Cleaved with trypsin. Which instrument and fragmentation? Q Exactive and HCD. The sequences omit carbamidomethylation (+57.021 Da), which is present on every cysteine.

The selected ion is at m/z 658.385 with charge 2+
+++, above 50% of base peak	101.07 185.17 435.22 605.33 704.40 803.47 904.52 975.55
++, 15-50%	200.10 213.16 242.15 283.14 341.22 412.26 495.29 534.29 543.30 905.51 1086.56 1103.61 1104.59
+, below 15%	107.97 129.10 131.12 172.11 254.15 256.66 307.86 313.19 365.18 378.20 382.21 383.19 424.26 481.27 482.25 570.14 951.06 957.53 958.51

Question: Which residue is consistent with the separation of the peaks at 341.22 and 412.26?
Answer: The spacing comes out at 71.04. That corresponds to alanine (A), residue mass 71.04.

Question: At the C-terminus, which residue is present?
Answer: Lysine, symbol K.

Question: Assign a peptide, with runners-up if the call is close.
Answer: VLQATVVAVGSGSK (0.99)

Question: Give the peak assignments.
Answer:
- 101.07: Q immonium
- 129.10: y1-H2O
- 172.11: internal QA-CO
- 185.17: a2
- 200.10: internal QA
- 213.16: b2
- 242.15: internal LQ
- 313.19: internal LQA
- 341.22: b3
- 378.20: y4
- 412.26: b4
- 435.22: y5
- 495.29: b5-H2O
- 534.29: y6
- 543.30: y12-H2O^2+
- 605.33: y7
- 704.40: y8
- 803.47: y9
- 904.52: y10
- 957.53: y11-H2O
- 958.51: y11-NH3
- 975.55: y11
- 1103.61: y12

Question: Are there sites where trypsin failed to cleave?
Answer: Zero.

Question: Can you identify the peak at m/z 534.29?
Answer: The annotation at m/z 534.29 is y6, which stands for the last 6 residues (VGSGSK), charge 1+.